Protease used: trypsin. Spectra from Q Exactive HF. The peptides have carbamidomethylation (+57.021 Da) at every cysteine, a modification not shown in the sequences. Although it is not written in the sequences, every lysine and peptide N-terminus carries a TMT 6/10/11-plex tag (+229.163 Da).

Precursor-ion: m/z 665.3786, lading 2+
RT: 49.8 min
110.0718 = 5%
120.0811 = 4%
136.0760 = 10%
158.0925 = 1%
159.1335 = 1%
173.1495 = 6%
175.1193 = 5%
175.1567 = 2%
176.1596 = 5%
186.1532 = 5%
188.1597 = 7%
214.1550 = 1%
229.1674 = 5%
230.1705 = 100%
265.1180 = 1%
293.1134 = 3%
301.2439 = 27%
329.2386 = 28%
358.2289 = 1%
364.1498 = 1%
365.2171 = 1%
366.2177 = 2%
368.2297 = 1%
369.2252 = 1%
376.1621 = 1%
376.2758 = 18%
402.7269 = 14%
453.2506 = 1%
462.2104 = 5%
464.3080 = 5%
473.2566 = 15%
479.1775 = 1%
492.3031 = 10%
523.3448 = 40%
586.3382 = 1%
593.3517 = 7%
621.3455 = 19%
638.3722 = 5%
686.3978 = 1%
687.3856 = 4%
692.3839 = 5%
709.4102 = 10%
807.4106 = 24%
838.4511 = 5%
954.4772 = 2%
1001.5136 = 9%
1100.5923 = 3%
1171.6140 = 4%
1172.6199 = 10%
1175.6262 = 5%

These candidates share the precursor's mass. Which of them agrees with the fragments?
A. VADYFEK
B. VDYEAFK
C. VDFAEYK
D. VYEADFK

VYEADFK, candidate D. A count of matched b and y ions gives 4 for A, 6 for B, 4 for C and 12 for D.

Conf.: 0.99
Annotated peaks: intact tag at 230.1705 | y2 at 523.3448 | b1 at 329.2386 | a1 at 301.2439 | b5 at 807.4106 | b3 at 621.3455 | y1 at 376.2758 | b2 at 492.3031 | y4 at 709.4102 | immonium Y at 136.0760 | y6 at 1001.5136 | a3 at 593.3517 | y3 at 638.3722 | a2 at 464.3080 | y5 at 838.4511 | b4 at 692.3839 | immonium F at 120.0811 | internal-YE at 293.1134 | b6 at 954.4772 | internal-YE-CO at 265.1180 | internal-YEAD at 479.1775 | internal-YEA at 364.1498